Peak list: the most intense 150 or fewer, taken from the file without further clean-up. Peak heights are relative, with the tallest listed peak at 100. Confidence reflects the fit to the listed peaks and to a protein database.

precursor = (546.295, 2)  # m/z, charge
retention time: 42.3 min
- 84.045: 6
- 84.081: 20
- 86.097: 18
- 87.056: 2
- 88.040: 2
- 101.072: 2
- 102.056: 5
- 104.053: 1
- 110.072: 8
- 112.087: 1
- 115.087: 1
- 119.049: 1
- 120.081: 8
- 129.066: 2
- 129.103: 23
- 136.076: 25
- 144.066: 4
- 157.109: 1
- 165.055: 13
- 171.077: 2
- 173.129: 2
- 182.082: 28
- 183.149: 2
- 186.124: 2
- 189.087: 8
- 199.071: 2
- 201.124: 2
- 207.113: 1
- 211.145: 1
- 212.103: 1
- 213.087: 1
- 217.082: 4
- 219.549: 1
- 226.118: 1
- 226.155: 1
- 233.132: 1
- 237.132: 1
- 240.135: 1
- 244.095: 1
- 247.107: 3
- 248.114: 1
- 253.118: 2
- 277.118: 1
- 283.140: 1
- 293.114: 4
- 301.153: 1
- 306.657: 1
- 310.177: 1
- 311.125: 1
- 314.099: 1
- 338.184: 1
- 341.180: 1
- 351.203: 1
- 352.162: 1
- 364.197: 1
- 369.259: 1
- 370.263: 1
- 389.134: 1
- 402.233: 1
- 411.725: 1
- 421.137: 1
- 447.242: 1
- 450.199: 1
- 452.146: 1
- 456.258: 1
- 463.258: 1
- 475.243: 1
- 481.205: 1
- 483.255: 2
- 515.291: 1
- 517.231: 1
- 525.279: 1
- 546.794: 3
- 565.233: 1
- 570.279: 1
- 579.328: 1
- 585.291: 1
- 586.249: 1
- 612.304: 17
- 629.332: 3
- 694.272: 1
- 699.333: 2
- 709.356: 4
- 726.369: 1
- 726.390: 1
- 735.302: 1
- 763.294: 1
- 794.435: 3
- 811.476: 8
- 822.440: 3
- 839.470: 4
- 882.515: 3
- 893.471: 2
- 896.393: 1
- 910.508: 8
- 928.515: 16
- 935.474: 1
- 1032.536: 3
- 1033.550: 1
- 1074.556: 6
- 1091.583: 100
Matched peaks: 86.097 (L/I immonium), 87.056 (N immonium), 104.053 (M immonium), 112.087 (R-NH3 immonium), 136.076 (Y immonium), 182.082 (y1), 253.118 (y2), 283.140 (internal-ANP), 306.657 (b5-NH3^2+), 411.725 (b7-NH3^2+), 447.242 (b8-NH3^2+), 463.258 (y4), 515.291 (b4), 612.304 (b5-NH3), 629.332 (b5), 709.356 (b6-NH3), 726.390 (b6), 811.476 (a7), 822.440 (b7-NH3), 839.470 (b7), 882.515 (a8), 910.508 (b8), 935.474 (y8), 1091.583 (parent)
Best candidate: RMRANPLAY 0.99
Molecular formula: C47H78N16O12S | Theoretical neutral mass: 1090.5706 Da | Bonds covered: 6 of 8 | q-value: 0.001 | Source protein: Activating signal cointegrator 1 complex subunit 3 (ASCC3, Q8N3C0)

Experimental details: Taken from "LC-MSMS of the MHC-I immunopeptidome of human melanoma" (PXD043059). The sample under study is from Homo sapiens. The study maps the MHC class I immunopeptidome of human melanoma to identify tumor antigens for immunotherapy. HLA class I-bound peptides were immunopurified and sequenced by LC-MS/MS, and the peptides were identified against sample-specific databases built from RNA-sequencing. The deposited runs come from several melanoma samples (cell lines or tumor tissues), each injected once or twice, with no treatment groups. Conditions of this sample: extract: MHC class I immunoprecipitated peptides. A protease was not used on the sample before the peptides were measured. Spectrometer: orbitrap.